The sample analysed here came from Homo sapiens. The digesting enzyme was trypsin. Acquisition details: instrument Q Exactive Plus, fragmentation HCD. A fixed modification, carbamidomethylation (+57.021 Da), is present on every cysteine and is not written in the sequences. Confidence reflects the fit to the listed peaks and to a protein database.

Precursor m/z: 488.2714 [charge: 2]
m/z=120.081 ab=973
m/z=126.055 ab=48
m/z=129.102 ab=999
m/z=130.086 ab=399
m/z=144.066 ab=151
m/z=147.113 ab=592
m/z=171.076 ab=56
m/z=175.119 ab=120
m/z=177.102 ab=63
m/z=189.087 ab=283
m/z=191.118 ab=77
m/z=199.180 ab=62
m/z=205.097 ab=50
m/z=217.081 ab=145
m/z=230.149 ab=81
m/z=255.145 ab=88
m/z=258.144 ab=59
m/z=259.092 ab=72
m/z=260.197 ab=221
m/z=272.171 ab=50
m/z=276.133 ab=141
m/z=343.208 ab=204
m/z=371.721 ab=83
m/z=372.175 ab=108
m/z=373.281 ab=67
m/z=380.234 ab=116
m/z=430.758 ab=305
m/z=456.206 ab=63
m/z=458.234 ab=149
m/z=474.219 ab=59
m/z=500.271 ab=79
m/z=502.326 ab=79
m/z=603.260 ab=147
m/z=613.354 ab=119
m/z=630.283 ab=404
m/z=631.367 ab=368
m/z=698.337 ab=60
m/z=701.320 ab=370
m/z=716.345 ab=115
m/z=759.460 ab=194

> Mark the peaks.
{"147.113": "y1 +K", "260.197": "y2 +L", "373.281": "y3 +I", "502.326": "y4 +E", "631.367": "y5 +E", "759.460": "y6 +K", "380.234": "y6^2", "430.758": "y7^2 +T", "217.081": "b2 +DT", "474.219": "b4 +KE", "603.260": "b5 +E", "716.345": "b6 +I", "129.102": "y1-H2O", "130.086": "y1-NH3", "613.354": "y5-H2O", "371.721": "y6-NH3^2", "456.206": "b4-H2O", "698.337": "b6-H2O", "189.087": "a2", "230.149": "int TK", "258.144": "int KE", "259.092": "int EE", "372.175": "int EEI", "500.271": "int KEEI"}

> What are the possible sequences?
1) DTKEEILK (0.99)

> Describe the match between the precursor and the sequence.
The m/z calculates to 488.2715, so the error is -0.2 ppm.

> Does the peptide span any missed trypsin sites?
missed=1; after K3.

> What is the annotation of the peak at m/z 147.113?
For m/z 147.113, the assignment is y1: the last residue (K), charge 1+.